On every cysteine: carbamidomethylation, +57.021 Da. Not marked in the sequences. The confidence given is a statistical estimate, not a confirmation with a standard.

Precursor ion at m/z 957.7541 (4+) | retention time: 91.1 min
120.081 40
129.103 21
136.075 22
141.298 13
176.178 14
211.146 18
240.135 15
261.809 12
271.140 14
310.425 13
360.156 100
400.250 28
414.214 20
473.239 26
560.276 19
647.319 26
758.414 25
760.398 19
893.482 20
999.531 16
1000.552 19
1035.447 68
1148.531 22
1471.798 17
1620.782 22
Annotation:
y4 473.239
y5 +S 560.276
y6 +S 647.319
y7 +L 760.398
y9 +N(+0.98)C 1035.447
y10 +L 1148.531
y14 1620.782
b3 +YLH 414.214
b16²⁺ 893.482
b18²⁺ +VL 999.531
internal LP 211.146
internal PFD 360.156
immonium F 120.081
immonium Y 136.075
Possible identities:
  YLHTLQSLSTEKPSTVVLPLPFDLLN(+0.98)CLSSPSNR (90%)
Molecular formula: C171H275N43O54S; Theoretical neutral mass: 3826.9815 Da; Precursor mass error: +1.5 ppm; Backbone bonds with an ion: 10 of 33; Taxon: Homo sapiens; Neutral mass: 3826.987 Da; Order not fixed by the main ion series: Y1-H3, T4-V16, V17-L18, P19-L20, P21-L24, N26-C27, P31-R34

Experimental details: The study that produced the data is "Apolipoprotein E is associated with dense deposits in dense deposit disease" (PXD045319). Source species: Homo sapiens. Sample conditions: material: laser-microdissected glomeruli (FFPE kidney biopsy). The digestion used trypsin.